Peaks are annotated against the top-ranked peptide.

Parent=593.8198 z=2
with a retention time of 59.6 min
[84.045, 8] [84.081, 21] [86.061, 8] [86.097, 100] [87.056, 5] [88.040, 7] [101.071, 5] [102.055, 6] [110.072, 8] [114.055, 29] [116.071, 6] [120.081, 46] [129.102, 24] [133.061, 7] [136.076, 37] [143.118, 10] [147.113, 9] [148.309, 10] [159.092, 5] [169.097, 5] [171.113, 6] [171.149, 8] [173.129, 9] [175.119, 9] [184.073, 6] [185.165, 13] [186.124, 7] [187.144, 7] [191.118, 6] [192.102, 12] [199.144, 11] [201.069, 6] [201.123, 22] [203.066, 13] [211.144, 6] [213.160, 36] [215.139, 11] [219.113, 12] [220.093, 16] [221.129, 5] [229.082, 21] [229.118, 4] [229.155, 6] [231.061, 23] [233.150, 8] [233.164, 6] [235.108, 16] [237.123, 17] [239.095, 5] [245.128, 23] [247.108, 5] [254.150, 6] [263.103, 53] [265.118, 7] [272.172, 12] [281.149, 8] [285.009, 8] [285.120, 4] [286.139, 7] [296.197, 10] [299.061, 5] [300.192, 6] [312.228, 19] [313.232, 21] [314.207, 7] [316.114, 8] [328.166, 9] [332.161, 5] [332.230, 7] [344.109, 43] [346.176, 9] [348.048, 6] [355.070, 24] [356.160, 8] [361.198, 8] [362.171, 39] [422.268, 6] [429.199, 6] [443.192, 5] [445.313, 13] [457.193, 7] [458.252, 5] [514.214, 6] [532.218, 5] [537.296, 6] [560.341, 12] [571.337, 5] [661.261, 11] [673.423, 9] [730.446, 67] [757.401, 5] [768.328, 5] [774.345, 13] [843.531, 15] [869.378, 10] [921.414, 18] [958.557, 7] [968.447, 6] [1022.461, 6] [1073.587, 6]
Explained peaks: y1 (147.113), y3 (332.230), y4 (445.313), y5 (560.341), y6 (673.423), y7 (730.446), y8 (843.531), y8(2+) (422.268), y9 (958.557), y10 (1073.587), y10(2+) (537.296), b1 (114.055), b2 (229.082), b3 (344.109), b4 (457.193), b5 (514.214), y1-H2O (129.102), a1 (86.061), a3 (316.114), a4 (429.199), int. DLG (286.139), immonium K-NH3 (84.081), immonium L/I (86.097), immonium D (88.040)
Sequences that fit:
1. [+42.0106]-ADDLGLDLGKK (prob. 99%)
Modifications: acetylation on the N-terminus
Chemical formula: C51H87N13O19
Explained intensity: 34%
Bond coverage: 9 of 10
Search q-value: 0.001
Species: Caenorhabditis elegans
Order taken from the database: G9-K10

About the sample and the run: Species of origin: Caenorhabditis elegans. Study of how proteasome loss changes ubiquitinated peptides in young adult Caenorhabditis elegans. Day-5 adult worms were fed control vector RNAi or rpn-6 RNAi, and diGly-modified peptides were enriched and quantified label-free. Recorded for this sample: material: whole worms; genotype: wild type; time: day 5 of adulthood; extract: diGly (K-ε-GG) peptide enrichment; treatment: vector RNAi (control). The peptides come from proteins digested with trypsin. Spectra were acquired by HCD fragmentation; the instrument was Q Exactive HF.